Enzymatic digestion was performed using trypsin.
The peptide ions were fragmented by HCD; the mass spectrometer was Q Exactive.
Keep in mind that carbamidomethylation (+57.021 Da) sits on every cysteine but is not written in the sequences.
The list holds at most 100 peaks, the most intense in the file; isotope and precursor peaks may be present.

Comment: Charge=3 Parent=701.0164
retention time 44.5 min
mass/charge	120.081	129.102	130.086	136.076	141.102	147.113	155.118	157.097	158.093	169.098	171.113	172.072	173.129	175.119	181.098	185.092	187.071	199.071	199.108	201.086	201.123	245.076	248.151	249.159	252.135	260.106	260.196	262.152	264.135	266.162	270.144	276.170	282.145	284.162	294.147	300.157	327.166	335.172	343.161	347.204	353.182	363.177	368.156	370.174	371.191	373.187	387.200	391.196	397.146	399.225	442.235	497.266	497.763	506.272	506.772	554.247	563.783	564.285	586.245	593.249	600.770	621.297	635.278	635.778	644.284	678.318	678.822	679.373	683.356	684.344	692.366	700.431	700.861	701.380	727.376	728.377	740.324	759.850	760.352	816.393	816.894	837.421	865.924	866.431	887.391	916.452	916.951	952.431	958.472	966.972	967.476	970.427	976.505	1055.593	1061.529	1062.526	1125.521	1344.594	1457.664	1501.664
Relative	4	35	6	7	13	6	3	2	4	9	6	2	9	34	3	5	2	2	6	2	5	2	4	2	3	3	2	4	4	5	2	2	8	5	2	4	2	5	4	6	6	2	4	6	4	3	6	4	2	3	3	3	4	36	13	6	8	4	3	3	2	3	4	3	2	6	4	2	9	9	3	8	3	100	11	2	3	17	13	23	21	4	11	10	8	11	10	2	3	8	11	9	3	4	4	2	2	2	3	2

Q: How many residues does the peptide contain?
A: Residue count: 19.

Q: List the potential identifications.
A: APTTVIYNDDQRPSGVPDR - very strong

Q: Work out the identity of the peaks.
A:
  129.102 GV-CO internal
  136.076 imm(Y)
  141.102 a2+
  157.097 GV internal
  158.093 y1-NH3+
  169.098 b2+
  171.113 PT-CO internal
  173.129 TV-CO internal
  175.119 y1+
  181.098 PT-H2O internal
  185.092 PS internal
  199.108 PT internal
  201.123 TV internal
  252.135 b3-H2O+
  270.144 b3+
  282.145 PTT-H2O internal
  300.157 PTT internal
  353.182 b4-H2O+
  370.174 y3-NH3+
  371.191 b4+
  387.200 y3+
  391.196 IYN internal
  399.225 PTTV internal
  442.235 y8++
  497.266 y9-H2O++
  497.763 y9-NH3++
  506.272 y9++
  506.772 y9++ 13C
  563.783 y10++
  564.285 y10++ 13C
  621.297 y11++
  678.318 y12++
  678.822 y12++ 13C
  727.376 y7+
  728.377 y7+ 13C
  759.850 y13++
  760.352 y13++ 13C
  816.393 y14++
  816.894 y14++ 13C
  865.924 y15++
  866.431 y15++ 13C
  916.452 y16++
  916.951 y16++ 13C
  958.472 y17-NH3++
  966.972 y17++
  967.476 y17++ 13C
  1501.664 y13-NH3+

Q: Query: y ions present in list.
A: y1, y3, y7, y8, y9, y10, y11, y12, y13, y14, y15, y16 and y17.